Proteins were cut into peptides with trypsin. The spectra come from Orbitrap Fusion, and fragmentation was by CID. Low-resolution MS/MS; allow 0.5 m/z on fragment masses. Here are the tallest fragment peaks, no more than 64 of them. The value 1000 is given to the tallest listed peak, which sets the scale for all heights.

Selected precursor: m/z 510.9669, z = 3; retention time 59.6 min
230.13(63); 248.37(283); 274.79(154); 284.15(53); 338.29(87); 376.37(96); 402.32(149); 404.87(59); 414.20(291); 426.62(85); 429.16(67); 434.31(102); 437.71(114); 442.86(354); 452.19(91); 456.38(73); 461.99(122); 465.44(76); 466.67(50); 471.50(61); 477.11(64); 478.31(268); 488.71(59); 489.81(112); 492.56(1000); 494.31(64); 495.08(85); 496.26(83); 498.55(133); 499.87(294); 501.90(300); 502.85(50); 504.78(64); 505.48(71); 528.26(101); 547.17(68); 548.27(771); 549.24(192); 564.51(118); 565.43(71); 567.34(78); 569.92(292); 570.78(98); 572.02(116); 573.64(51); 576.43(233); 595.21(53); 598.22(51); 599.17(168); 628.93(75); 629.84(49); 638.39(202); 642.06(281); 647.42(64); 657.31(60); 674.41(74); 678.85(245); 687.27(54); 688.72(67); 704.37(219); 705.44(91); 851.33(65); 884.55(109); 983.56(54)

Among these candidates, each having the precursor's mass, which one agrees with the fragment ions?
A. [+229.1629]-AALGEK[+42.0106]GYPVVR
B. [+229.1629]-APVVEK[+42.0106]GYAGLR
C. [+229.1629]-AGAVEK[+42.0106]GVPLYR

C - [+229.1629]-AGAVEK[+42.0106]GVPLYR. Ion matches (b and y): 3 for A, 3 for B and 16 for C.

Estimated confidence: confident, 99%
Fragment assignments: 492.56: b8^2, 548.27: y4, 442.86: b7^2, 501.90: y8^2, 414.20: b6^2, 678.85: b11^2, 704.37: y6, 549.24: y4+i, 274.79: y4^2, 437.71: y7^2, 884.55: b7, 528.26: b4, 705.44: y6+i, 338.29: y2, 429.16: b3, 647.42: y5, 657.31: b5, 983.56: b8